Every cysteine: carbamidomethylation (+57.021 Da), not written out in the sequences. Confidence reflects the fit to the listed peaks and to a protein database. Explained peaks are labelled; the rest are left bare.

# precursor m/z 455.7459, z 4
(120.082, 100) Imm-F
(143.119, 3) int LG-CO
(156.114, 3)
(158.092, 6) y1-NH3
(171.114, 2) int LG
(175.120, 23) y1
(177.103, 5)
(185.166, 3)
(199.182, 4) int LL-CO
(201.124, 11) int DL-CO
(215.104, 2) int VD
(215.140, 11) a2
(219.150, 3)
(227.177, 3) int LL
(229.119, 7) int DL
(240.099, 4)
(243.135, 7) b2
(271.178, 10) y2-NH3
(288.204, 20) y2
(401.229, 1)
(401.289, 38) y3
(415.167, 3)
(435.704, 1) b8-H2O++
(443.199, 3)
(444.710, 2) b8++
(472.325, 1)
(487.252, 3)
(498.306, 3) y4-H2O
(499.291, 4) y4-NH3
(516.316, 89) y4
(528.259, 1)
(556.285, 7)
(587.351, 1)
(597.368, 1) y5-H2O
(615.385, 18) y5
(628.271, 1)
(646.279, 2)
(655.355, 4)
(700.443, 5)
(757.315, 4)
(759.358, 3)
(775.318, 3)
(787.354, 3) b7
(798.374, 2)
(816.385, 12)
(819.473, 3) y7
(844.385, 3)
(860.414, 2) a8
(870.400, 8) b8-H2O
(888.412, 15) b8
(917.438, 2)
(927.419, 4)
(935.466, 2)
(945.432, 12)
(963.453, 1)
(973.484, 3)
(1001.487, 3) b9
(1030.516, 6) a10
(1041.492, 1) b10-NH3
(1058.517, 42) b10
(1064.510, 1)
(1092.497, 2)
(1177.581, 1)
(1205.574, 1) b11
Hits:
#1 LEGDRESTLGFVDLLR (0.99)
Calculated monoisotopic mass: 1818.9476 Da | Error: +3.8 ppm | Backbone bonds with an ion: 10 of 15 | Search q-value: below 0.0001 | From protein: Ribulose bisphosphate carboxylase large chain (rbcL, O03042) | Measured neutral mass: 1818.954 Da

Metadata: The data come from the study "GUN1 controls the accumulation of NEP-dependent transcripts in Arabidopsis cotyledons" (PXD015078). Biological source: Arabidopsis thaliana. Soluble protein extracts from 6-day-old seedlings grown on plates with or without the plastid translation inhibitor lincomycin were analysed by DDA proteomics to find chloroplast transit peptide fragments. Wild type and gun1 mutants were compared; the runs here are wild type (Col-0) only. Recorded for this sample: strain: Col-0; genotype: wild type; material: seedlings (cotyledons); treatment: none (no lincomycin); time: 6 days after sowing; extract: soluble protein fraction. Proteins were cut into peptides with trypsin. Acquisition was done on Q Exactive.